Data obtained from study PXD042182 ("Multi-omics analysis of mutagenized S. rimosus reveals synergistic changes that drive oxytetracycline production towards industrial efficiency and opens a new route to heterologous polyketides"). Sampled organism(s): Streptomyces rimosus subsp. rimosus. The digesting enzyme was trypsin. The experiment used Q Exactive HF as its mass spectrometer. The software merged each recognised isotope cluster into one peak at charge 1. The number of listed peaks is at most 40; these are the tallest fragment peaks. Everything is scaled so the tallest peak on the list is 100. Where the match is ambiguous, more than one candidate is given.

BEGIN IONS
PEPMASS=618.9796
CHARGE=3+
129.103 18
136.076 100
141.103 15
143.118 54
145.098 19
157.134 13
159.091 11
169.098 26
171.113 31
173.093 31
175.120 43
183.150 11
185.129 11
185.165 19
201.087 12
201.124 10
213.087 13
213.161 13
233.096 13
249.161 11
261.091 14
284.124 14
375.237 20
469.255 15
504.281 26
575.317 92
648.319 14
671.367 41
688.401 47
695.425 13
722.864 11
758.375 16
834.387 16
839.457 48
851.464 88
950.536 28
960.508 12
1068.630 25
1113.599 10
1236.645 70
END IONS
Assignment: AVSSNPDAYVYLAESIR (0.99)
Mods: none; Molecular formula: C82H127N21O28; Theoretical neutral mass: 1853.9159 Da; Precursor error: +0.6 ppm; Share of listed intensity explained: 59%; Bond coverage: 9 of 16; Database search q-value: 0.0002; From protein: Demethylmenaquinone methyltransferase (ubiE3, A0ABY3Z3B0); Location: 161-177; Species: Streptomyces rimosus; Precursor neutral mass: 1853.917 Da
Peaks accounted for:
y1	175.120
y3	375.237
y4	504.281
y5	575.317
y6	688.401
y7	851.464
y8	950.536
y9	1113.599
b2	171.113
a2	143.118
LA-CO internal	157.134
AE-CO internal	173.093
LA internal	185.129
AE internal	201.087
SI internal	201.124
PD internal	213.087
PDA internal	284.124
immonium Y	136.076